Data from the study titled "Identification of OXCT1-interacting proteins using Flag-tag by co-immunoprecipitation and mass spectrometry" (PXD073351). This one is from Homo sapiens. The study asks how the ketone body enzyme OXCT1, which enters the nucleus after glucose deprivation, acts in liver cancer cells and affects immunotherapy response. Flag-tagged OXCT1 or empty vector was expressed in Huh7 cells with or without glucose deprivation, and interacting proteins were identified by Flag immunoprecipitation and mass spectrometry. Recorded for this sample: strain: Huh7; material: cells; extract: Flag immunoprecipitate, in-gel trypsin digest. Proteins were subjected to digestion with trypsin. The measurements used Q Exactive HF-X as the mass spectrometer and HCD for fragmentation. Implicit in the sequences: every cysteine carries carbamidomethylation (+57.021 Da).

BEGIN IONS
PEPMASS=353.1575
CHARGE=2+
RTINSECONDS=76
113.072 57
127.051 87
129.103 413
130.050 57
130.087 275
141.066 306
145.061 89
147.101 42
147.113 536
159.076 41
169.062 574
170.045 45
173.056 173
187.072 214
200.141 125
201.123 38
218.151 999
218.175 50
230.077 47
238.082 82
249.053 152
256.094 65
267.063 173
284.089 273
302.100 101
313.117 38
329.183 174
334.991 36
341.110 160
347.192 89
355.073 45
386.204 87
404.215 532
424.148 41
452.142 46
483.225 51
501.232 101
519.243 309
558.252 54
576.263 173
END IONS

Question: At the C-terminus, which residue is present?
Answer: Lysine, i.e. K.

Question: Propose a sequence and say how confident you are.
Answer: EGDGEAK (confidence 0.99)

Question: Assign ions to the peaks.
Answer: 129.10 is y1-18 | 130.09 is y1-17 | 145.06 is int. GD-28 | 147.11 is y1 | 159.08 is a2 | 169.06 is b2-18 | 173.06 is int. GD | 187.07 is b2 | 200.14 is y2-18 | 201.12 is y2-17 | 218.15 is y2 | 230.08 is int. GDG | 284.09 is b3-18 | 302.10 is b3 | 329.18 is y3-18 | 341.11 is b4-18 | 347.19 is y3 | 386.20 is y4-18 | 404.22 is y4 | 501.23 is y5-18 | 519.24 is y5 | 558.25 is y6-18 | 576.26 is y6

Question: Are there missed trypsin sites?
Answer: No site was missed.

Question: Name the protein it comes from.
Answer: Succinyl-CoA:3-ketoacid coenzyme A transferase 1, mitochondrial (OXCT1, P55809), residues 287 to 293.

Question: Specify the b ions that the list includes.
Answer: b2 and b3.

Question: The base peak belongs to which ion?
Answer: m/z 218.151 is identified as y2, representing the last 2 residues (AK), charge 1+.